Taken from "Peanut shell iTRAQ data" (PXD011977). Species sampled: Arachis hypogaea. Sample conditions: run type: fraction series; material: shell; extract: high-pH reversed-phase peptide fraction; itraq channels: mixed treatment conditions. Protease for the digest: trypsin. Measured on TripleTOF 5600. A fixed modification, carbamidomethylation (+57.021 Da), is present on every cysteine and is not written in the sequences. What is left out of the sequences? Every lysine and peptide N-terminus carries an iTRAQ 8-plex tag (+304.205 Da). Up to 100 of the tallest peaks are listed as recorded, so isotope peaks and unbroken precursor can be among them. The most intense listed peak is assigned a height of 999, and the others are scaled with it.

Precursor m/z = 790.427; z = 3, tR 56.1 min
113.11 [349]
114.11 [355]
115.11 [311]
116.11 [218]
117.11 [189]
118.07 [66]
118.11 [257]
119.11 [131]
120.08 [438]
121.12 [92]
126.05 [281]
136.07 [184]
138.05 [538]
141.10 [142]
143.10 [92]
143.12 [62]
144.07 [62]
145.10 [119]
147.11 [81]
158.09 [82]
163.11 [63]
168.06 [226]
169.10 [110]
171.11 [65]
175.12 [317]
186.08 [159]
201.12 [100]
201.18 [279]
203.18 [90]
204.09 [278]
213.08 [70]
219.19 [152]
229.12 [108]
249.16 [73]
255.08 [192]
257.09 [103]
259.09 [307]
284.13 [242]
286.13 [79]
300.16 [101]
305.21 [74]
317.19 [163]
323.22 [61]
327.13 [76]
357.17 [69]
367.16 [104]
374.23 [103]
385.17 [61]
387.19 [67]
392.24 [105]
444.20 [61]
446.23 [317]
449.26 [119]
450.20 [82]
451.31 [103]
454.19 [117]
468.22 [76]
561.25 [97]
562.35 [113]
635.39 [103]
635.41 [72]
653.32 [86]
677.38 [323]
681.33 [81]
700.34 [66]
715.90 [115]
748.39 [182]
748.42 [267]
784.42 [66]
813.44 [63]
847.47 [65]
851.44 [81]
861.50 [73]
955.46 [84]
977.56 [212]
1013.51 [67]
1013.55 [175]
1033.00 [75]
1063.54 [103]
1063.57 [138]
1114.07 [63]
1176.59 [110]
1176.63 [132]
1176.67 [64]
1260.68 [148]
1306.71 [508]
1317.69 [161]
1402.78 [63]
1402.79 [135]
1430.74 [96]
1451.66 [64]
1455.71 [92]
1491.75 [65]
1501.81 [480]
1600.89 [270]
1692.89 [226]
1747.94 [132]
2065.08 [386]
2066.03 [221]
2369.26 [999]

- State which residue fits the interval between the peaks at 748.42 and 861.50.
  The gap is 113.08, which matches leucine or isoleucine (L/I), residue mass 113.08.

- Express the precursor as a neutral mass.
  First m/z − 1.00728, then × 3: 2368.259 Da.

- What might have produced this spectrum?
  SGLDAISDIYSILRDEAAR
Confidence in the match: 99%

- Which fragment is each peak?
  2369.26 p
1306.71 y11
114.11 reporter ion
113.11 reporter ion
677.38 b4
175.12 y1
446.23 y4
115.11 reporter ion
748.42 b5
118.11 reporter ion
1692.89 y15
116.11 reporter ion
117.11 reporter ion
136.07 immonium Y
1013.55 y9-NH3
317.19 y3
1176.63 b9
119.11 reporter ion
449.26 b2
562.35 b3
1176.59 y10-NH3
392.24 b1
1063.54 b8
561.25 y5
121.12 reporter ion
158.09 y1-NH3
861.50 b6
357.17 internal-GLDA
387.19 internal-DAIS
700.34 y6-NH3
784.42 p-H2O+++
1491.75 y13-NH3

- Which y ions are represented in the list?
  y1, y3, y4, y5, y11 and y15.

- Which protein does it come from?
  DNA replication licensing factor MCM7 (Ahy_A06g027112, A0A445CMT0), residues 1243 to 1261; number of other genes with the same peptide: 1.

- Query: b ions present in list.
  b1, b2, b3, b4, b5, b6, b8 and b9.

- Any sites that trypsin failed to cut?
  1 in total, after R14.